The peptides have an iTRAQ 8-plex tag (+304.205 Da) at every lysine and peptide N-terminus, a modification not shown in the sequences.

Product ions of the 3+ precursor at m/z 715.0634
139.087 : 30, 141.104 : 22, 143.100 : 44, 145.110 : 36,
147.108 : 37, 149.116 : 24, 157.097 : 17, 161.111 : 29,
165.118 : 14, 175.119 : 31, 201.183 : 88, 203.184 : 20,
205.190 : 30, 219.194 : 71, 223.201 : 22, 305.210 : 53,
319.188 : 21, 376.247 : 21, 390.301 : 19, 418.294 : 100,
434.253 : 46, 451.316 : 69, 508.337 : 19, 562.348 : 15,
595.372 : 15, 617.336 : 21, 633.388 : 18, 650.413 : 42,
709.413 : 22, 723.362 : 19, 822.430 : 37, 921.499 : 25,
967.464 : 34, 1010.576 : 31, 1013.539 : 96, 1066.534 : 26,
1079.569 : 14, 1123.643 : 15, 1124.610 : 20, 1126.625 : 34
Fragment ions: 305.210 (cleaved tag), 434.253 (b1), 451.316 (y1), 508.337 (y2), 595.372 (y3), 709.413 (y4), 967.464 (b6), 1066.534 (b7)
Possible sequences:
- EPYTGDVVAVVNSGK (confident, 99%)
Mods: only the fixed ones | Formula: C81[13C]14H155N23[15N]2O30 | Monoisotopic mass: 2142.1782 Da | Error: -4.6 ppm | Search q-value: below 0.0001 | Neutral mass: 2142.168 Da

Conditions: Material from Acanthochromis polyacanthus was analysed. Sample conditions: material: whole brain; time: juvenile, 5 weeks old; extract: protein, tryptic peptides, SCX fractionated; mixed channels: control and elevated CO2 (short-term, long-term, inter-generational) for sensitive and tolerant parental phenotypes. For digestion, trypsin was used. Instrument of acquisition: Q Exactive HF.